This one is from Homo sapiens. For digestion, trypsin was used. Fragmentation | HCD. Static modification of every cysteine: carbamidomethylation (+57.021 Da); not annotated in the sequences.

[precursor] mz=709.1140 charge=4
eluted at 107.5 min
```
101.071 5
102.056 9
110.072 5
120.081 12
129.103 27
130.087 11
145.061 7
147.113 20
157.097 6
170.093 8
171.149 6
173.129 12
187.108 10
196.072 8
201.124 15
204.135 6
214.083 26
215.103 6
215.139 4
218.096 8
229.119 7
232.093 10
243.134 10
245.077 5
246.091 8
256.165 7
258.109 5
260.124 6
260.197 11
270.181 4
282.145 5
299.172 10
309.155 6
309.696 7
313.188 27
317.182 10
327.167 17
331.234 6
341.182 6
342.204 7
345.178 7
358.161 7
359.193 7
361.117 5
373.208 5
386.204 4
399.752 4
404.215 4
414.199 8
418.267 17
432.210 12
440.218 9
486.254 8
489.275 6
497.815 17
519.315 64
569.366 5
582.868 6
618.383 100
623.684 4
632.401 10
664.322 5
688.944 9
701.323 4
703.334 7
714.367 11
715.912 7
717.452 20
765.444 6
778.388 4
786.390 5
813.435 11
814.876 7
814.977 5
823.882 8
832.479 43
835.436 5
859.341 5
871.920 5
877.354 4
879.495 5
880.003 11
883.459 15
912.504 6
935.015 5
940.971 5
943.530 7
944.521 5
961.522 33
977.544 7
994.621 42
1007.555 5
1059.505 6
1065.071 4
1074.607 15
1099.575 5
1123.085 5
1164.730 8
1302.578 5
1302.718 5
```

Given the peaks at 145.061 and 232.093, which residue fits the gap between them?
Subtraction gives 87.032, which matches the residue mass of serine (S) (87.032).

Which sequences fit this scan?
1. GSSLSGTDDGAQEVVKDILEDVVTSAIK [0.99]

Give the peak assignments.
y1 (147.113), y2 (260.197), y3 (331.234), y4 (418.267), y5 (519.315), y6 (618.383), y6^2 (309.696), y7 (717.452), y8 (832.479), y9 (961.522), y10 (1074.607), y12 (1302.718), y13^2 (715.912), y14^2 (765.444), y15^2 (814.977), y16^2 (879.495), y17^2 (943.530), y19^2 (1007.555), y20^2 (1065.071), b2 (145.061), b3 (232.093), b4 (345.178), b5 (432.210), b10 (877.354), b17^2 (823.882), y1-H2O (129.103), y1-NH3 (130.087), y4-NH3^2 (201.124), y17-NH3^2 (935.015), b3-H2O (214.083), b4-H2O (327.167), b5-H2O (414.199), b10-H2O (859.341), b17-H2O^2 (814.876), a4 (317.182), a5 (404.215), int(DV-CO) (187.108), int(DV) (215.103), int(LE-CO) (215.139), int(EV) (229.119), int(LE) (243.134), int(ED) (245.077), int(QE) (258.109), int(TSA) (260.124), int(DIL) (342.204), int(LED) (358.161), int(LSGT) (359.193), int(TSAI) (373.208), imm(Q) (101.071), imm(E) (102.056), y16^2 iso1 (880.003)